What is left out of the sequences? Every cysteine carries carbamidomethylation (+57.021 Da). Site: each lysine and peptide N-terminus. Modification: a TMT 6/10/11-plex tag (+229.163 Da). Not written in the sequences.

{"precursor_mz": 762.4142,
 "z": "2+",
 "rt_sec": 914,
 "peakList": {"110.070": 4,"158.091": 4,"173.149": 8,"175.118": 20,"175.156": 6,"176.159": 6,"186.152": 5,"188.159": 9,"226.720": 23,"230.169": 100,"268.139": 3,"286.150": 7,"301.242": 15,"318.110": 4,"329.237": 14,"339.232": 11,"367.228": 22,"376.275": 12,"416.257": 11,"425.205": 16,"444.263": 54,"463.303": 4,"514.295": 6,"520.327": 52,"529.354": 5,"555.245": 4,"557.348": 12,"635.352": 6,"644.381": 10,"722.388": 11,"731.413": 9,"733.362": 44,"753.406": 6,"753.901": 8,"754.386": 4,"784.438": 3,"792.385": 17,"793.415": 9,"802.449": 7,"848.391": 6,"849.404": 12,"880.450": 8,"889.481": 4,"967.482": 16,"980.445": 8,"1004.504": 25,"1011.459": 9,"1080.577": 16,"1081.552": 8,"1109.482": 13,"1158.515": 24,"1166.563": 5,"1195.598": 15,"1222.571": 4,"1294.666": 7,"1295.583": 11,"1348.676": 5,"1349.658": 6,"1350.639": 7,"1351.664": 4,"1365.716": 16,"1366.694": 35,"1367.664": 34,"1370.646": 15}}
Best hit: VDLSSASDGSK (99%)
Modified residues: only the fixed ones | Chemical formula: C58[13C]8H112N14[15N]2O24 | Monoisotopic mass: 1522.8244 Da | Precursor mass error: -7.0 ppm | Share of listed intensity explained: 48% | Cleavages seen: 10 of 10 | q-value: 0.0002
Assignments: whole tag = 230.169; b2 = 444.263; y3 = 520.327; b8 = 1004.504; y9 = 1080.577; y8 = 967.482; y10 = 1195.598; a1 = 301.242; b1 = 329.237; y1 = 376.275; b3 = 557.348; y5 = 722.388; b4 = 644.381; y6 = 793.415; b5 = 731.413; y7 = 880.450; prec-NH3²⁺ = 753.901; b6 = 802.449; prec-H2O²⁺ = 753.406; y4 = 635.352; a3 = 529.354; b7 = 889.481; y2 = 463.303; b6-H2O = 784.438

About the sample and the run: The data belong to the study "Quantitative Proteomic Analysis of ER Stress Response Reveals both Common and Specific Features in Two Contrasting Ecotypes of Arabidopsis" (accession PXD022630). The sample under study is from Arabidopsis thaliana. Sample details: material: whole seedlings. Proteins were cut into peptides with trypsin. Instrument and fragmentation method: Q Exactive, HCD.